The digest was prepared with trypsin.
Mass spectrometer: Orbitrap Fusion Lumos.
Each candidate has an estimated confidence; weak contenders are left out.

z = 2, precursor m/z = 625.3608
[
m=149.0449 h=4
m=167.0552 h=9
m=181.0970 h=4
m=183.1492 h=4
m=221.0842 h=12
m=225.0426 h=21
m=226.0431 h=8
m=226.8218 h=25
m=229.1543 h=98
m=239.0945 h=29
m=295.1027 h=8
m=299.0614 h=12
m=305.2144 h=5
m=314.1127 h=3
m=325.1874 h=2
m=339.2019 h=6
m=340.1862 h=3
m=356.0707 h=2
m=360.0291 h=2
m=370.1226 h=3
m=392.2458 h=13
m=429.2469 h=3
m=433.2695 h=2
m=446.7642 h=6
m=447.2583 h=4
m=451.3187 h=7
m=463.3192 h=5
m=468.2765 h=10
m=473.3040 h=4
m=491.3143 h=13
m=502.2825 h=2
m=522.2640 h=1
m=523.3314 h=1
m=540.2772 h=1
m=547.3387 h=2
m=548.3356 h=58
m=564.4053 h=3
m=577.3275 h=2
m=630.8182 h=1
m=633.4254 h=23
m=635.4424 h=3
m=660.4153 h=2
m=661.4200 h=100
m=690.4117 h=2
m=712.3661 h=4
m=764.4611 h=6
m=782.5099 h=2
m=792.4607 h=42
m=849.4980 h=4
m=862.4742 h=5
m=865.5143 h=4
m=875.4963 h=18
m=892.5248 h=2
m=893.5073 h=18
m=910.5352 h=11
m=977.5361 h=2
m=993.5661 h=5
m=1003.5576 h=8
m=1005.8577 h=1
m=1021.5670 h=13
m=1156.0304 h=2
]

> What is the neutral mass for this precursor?
Applying (m/z − 1.00728) × 2 yields 1248.707 Da.

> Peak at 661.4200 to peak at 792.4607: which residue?
The gap comes to 131.0407. The residue that fits is methionine (M), residue mass 131.0405.

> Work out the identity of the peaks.
y2 (229.1543), b1 (392.2458), b2 (491.3143), b3 (548.3356), b4 (661.4200), b5 (792.4607), b6 (893.5073), b7 (1021.5670), y3-H2O (339.2019), y3-NH3 (340.1862), b2-H2O (473.3040), b6-H2O (875.4963), b7-H2O (1003.5576), a2 (463.3192), a4 (633.4254), a5 (764.4611), a6 (865.5143), a7 (993.5661), cleaved tag (305.2144)

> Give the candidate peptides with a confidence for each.
[TMTpro]-SVGLMTQPI
Posterior probability: 0.99